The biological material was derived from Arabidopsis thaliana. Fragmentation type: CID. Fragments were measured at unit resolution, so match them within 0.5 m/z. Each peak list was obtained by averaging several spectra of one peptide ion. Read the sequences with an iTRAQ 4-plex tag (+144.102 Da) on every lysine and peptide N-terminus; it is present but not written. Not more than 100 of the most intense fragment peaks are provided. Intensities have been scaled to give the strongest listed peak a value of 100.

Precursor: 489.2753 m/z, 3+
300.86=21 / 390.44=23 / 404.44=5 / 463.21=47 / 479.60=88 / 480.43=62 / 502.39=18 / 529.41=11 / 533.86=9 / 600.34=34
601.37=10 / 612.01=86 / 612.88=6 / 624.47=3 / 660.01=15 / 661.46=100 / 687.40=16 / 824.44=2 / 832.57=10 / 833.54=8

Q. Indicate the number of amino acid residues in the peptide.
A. Peptide length = 12 residues.

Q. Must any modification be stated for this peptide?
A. No, none.

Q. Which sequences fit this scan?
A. VVGGANHSHATK
Confidence in the match: 99%

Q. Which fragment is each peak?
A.
  300.86 y4++
  390.44 b7++
  463.21 y3+
  502.39 b9++
  533.86 y9++
  600.34 y4+
  601.37 y4+ isotope
  612.01 y11++
  624.47 b6-H2O+
  687.40 y5+
  824.44 y6+

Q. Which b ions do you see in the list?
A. b7 and b9.

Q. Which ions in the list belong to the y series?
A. y3, y4, y5, y6, y9 and y11.

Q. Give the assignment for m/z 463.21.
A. Assignment for m/z 463.21: y3+, i.e. the last 3 residues (ATK), charge 1+.

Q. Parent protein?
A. Catalase-3 (CAT3, Q42547), residues 242 to 253.